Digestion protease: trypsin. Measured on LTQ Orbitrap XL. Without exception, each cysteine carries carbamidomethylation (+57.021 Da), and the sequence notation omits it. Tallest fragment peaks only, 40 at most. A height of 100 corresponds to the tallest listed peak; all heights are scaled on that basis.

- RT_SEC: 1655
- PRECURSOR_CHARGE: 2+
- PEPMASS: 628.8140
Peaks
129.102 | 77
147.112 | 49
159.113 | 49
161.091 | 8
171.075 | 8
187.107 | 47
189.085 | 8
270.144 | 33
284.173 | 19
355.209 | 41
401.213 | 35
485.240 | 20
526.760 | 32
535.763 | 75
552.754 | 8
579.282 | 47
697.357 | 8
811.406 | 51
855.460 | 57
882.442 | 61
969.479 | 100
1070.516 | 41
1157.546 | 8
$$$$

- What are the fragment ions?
    129.102 y1-H2O
  147.112 y1
  159.113 a2
  161.091 int ST-CO
  171.075 int ST-H2O
  187.107 b2
  189.085 int ST
  270.144 b3-H2O
  284.173 y2
  355.209 y3
  485.240 y9++
  526.760 y10-H2O++
  535.763 y10++
  579.282 y11++
  697.357 y6
  811.406 y7
  882.442 y8
  969.479 y9
  1070.516 y10
  1157.546 y11

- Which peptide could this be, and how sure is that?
  VSTSANNEVAHK, 0.99

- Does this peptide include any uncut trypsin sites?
  None.

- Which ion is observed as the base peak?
  At m/z 969.479: y9, corresponding to the last 9 residues (SANNEVAHK), charge 1+.

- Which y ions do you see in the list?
  y1, y2, y3, y6, y7, y8, y9, y10 and y11.

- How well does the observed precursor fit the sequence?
  By calculation the m/z is 628.8151, which means an error of -1.8 ppm.